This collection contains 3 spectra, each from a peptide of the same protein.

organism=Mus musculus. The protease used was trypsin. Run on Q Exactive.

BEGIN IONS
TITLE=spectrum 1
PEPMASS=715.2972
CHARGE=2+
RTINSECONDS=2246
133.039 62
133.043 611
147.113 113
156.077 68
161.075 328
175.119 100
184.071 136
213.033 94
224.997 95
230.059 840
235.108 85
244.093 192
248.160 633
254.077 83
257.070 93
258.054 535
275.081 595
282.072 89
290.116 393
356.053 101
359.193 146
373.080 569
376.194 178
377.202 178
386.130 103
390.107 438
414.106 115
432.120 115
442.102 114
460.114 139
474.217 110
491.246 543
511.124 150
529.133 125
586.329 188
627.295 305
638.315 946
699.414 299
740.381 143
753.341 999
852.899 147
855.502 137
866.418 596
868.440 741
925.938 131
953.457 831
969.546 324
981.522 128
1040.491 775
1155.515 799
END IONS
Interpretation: C[Carbamidomethyl]NDSSLDFNETK (0.99)
Ions assigned:
| m/z | ion |
|---|---|
| 133.04 | a1+ |
| 147.11 | y1+ |
| 244.09 | int. NE |
| 248.16 | y2+ |
| 257.07 | b2-H2O+ |
| 258.05 | b2-NH3+ |
| 275.08 | b2+ |
| 359.19 | y3-H2O+ |
| 373.08 | b3-NH3+ |
| 377.20 | y3+ |
| 390.11 | b3+ |
| 460.11 | b4-NH3+ |
| 474.22 | y4-NH3+ |
| 491.25 | y4+ |
| 638.32 | y5+ |
| 753.34 | y6+ |
| 866.42 | y7+ |
| 953.46 | y8+ |
| 1040.49 | y9+ |
| 1155.52 | y10+ |

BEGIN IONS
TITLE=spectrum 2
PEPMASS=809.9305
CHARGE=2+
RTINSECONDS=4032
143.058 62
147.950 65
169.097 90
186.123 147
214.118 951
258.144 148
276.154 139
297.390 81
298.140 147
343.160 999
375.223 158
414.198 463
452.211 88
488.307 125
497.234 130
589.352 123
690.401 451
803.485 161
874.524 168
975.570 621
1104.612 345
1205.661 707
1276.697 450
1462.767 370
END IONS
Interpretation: [Carbamidomethyl]-VGEATETALTTLVEK (0.90)
Ions assigned:
| m/z | ion |
|---|---|
| 186.12 | a2+ |
| 214.12 | b2+ |
| 258.14 | y2-H2O+ |
| 276.15 | y2+ |
| 343.16 | b3+ |
| 375.22 | y3+ |
| 414.20 | b4+ |
| 488.31 | y4+ |
| 497.23 | b5-H2O+ |
| 589.35 | y5+ |
| 690.40 | y6+ |
| 803.49 | y7+ |
| 874.52 | y8+ |
| 975.57 | y9+ |
| 1104.61 | y10+ |
| 1205.66 | y11+ |
| 1276.70 | y12+ |
| 1462.77 | y14+ |

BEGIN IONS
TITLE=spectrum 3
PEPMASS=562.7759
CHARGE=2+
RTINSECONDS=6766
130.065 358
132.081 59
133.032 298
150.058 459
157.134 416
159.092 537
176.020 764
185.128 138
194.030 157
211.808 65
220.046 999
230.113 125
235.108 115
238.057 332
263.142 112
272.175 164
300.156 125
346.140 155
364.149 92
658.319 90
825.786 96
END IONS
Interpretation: ALDFTQWLM (0.99)
Ions assigned:
| m/z | ion |
|---|---|
| 150.06 | y1+ |
| 157.13 | a2+ |
| 159.09 | W immonium |
| 185.13 | b2+ |
| 263.14 | y2+ |
| 300.16 | b3+ |
| 346.14 | int. DFT-H2O |
| 364.15 | int. DFT |
| 658.32 | b6-H2O+ |

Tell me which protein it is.
Sarcoplasmic/endoplasmic reticulum calcium ATPase 1 (Atp2a1, Q8R429).

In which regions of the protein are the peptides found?
CNDSSLDFNETK (420-431), VGEATETALTTLVEK (437-451), ALDFTQWLM (961-969).

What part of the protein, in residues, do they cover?
36 of 994 residues (4%).